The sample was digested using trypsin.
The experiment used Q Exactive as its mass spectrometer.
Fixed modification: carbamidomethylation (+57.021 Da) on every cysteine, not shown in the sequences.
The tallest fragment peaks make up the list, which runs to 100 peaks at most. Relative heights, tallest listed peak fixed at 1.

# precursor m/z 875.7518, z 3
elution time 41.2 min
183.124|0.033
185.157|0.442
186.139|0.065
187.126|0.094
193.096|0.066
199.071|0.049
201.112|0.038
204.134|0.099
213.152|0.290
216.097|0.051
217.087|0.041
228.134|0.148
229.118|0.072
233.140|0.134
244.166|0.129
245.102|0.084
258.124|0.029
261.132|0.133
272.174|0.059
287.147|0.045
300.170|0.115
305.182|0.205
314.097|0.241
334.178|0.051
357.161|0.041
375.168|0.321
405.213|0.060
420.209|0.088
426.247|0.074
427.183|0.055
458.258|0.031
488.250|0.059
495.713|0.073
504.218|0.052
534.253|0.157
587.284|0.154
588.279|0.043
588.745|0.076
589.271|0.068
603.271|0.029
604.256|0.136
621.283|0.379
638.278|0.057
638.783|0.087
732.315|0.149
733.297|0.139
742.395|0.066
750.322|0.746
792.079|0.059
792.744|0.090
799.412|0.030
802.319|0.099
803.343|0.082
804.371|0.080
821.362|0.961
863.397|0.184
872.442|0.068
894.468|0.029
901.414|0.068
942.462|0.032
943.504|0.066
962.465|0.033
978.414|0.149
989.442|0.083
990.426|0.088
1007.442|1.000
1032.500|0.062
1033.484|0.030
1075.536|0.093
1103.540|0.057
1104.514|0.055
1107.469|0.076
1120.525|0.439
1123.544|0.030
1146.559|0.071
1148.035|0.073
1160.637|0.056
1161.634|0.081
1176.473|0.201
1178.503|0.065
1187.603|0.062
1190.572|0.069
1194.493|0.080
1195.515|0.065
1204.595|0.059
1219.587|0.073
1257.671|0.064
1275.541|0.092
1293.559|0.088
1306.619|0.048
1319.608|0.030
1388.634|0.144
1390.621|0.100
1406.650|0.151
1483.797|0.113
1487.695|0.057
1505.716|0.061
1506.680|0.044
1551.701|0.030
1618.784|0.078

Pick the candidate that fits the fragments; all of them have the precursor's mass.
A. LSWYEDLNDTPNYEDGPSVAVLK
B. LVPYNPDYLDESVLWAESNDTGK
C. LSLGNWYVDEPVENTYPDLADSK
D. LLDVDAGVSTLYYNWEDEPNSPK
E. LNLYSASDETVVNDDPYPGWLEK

B. Matched fragment ions of the b and y series: 0 for A, 20 for B, 2 for C, 1 for D and 3 for E.

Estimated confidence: secure, 99%
Explained peaks:
y2	204.134
internal LD	229.118
internal WA	258.124
internal LW-28	272.174
internal LW	300.170
y3	305.182
internal PYN	375.168
y4	420.209
y9-17(2+)	495.713
y9(2+)	504.218
y5	534.253
y6-18	603.271
y6-17	604.256
y6	621.283
y7-18	732.315
y7-17	733.297
y7	750.322
b7	799.412
y8-18	803.343
y8	821.362
b8	962.465
y9-18	989.442
y9-17	990.426
y9	1007.442
b9	1075.536
y10	1120.525
b10	1190.572
y11	1219.587
y12	1306.619
b11	1319.608
b12-18	1388.634
b12	1406.650
b13-18	1487.695
b13	1505.716
b14	1618.784